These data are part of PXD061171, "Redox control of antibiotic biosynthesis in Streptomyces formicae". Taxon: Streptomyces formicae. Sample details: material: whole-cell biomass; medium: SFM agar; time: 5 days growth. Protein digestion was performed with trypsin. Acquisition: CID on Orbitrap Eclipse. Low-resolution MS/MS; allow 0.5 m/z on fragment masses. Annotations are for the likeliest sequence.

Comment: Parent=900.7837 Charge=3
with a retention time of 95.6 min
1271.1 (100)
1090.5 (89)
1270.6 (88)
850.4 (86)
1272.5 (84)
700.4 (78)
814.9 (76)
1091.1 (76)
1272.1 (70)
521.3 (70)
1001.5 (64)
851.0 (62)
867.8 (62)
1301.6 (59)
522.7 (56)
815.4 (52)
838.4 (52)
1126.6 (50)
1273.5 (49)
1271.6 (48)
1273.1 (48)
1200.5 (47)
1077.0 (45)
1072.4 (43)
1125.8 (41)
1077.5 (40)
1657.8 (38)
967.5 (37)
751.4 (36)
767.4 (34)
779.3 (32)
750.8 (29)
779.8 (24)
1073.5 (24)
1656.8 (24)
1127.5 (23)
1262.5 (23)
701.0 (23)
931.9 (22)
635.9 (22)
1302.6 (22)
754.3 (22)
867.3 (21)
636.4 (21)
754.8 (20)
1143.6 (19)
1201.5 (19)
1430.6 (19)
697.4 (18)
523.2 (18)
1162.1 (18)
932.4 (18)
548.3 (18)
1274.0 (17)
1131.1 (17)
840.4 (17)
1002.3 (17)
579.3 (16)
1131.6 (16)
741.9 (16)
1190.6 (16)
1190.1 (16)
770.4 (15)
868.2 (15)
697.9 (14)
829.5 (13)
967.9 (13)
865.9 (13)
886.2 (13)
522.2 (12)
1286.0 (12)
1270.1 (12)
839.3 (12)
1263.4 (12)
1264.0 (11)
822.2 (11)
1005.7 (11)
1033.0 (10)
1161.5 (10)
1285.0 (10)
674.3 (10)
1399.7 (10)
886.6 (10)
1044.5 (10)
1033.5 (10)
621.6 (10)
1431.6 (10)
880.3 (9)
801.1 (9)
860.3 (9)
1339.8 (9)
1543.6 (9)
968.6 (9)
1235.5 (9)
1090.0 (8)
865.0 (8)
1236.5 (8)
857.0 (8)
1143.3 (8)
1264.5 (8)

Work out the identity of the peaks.
521.3 (y(5)); 636.4 (y(6)); 767.4 (y(7)); 838.4 (y(8)); 1001.5 (y(9)); 1072.4 (y(10)); 1143.6 (y(11)); 1200.5 (y(12)); 1301.6 (y(13)); 1430.6 (y(14)); 1543.6 (y(15)); 1656.8 (y(16)); 886.6 (y(17)++); 1077.0 (y(20)++); 548.3 (b(2)); 1044.5 (b(6)); 522.7 (b(6)++); 635.9 (b(8)++); 1399.7 (b(9)); 700.4 (b(9)++); 779.3 (b(11)++); 814.9 (b(12)++); 850.4 (b(13)++); 931.9 (b(14)++); 967.5 (b(15)++); 1033.0 (b(16)++); 1090.5 (b(17)++); 1162.1 (b(19)++); 1190.6 (b(20)++); 770.4 (b(11)-H2O++); 522.2 (y(5) iso1); 839.3 (y(8) iso1); 1002.3 (y(9) iso1); 1073.5 (y(10) iso1); 1201.5 (y(12) iso1); 1302.6 (y(13) iso1); 1431.6 (y(14) iso1)

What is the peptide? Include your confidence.
[TMTpro]-QDRPQDLLETGAAYAMDAAGFR
Probability: 99%